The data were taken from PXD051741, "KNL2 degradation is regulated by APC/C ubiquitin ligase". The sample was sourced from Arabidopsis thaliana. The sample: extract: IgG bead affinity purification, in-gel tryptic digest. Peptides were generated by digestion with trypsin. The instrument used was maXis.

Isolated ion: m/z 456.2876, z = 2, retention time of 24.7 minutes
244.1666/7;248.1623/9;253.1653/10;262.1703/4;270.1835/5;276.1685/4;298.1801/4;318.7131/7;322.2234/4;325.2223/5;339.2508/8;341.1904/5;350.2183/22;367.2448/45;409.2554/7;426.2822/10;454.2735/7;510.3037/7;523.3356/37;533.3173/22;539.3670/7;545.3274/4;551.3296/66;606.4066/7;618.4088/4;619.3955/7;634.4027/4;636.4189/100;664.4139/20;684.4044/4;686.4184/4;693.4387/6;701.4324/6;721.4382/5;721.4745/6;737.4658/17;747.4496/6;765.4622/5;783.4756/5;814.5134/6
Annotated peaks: 248.1623: y2, 545.3274: y5, 701.4324: y6, 814.5134: y7, 367.2448: b3, 551.3296: b5, 276.1685: b5++, 664.4139: b6, 765.4622: b7, 684.4044: y6-NH3, 350.2183: b3-NH3, 533.3173: b5-H2O, 747.4496: b7-H2O, 339.2508: a3, 523.3356: a5, 636.4189: a6, 737.4658: a7, 341.1904: int RPS, 454.2735: int IRPS
Peptide call: PIRPSITK
Conf.: very strong
Mods: none
Chemical formula: C41H74N12O11
Mass error: +0.7 ppm
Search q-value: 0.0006
Specificity: one end was not made by the enzyme